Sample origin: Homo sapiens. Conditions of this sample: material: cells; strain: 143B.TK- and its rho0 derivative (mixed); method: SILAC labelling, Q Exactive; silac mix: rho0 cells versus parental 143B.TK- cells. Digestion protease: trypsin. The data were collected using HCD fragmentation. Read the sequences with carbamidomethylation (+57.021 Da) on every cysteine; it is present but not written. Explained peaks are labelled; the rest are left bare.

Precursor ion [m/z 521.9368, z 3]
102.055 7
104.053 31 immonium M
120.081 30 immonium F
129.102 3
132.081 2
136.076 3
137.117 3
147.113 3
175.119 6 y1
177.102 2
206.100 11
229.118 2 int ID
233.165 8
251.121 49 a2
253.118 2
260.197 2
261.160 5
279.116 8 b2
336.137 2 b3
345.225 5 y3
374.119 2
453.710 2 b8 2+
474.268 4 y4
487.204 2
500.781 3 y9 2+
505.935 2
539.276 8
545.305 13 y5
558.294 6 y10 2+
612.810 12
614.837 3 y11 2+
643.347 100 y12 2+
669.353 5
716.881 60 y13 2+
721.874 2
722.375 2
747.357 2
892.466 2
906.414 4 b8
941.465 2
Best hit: MFGIDRDAIAQ[Deamidated]AVR
Match confidence: 99%
Could also be: -
Modified residues: deamidation on Q11 | Precursor error: +0.7 ppm | Share of listed intensity explained: 78% | Protein: Transketolase (TKT, P29401) | Residues: 604-617